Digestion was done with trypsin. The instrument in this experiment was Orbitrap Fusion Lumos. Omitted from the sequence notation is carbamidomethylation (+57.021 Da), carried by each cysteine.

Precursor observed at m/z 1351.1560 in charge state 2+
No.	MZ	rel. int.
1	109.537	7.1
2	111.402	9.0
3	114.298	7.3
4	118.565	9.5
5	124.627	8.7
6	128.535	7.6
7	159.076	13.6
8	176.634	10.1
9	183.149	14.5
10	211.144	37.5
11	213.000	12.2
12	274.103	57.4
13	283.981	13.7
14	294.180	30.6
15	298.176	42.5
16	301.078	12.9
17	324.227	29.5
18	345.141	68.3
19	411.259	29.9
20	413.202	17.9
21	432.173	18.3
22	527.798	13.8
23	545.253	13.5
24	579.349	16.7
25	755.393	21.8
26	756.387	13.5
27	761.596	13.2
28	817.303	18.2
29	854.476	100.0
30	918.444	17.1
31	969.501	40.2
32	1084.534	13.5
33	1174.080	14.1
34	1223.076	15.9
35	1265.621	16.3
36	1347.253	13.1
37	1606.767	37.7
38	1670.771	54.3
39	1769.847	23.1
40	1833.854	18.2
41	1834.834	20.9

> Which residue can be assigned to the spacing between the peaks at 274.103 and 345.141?
Gap: 71.038 | Match: alanine (A) | Residue mass: 71.037

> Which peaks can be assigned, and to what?
* 294.180 = y2
* 579.349 = y5
* 854.476 = y8
* 969.501 = y9
* 1084.534 = y10
* 1670.771 = y15
* 159.076 = b2
* 274.103 = b3
* 345.141 = b4
* 545.253 = b6
* 755.393 = b8
* 1606.767 = y15-CH4SO
* 1769.847 = y16-CH4SO
* 183.149 = internal-PL-CO
* 211.144 = internal-PL
* 298.176 = internal-ISP
* 324.227 = internal-PLI
* 411.259 = internal-ISPL

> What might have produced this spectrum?
SADAISPLIYPDLM[+15.9949]NDN[+0.9840]GFATALFK 0.95

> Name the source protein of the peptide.
Chain-length determining protein (CTM53_02025, A0AAJ3RR99), residues 83 to 107; it is shared, with other genes numbering 10.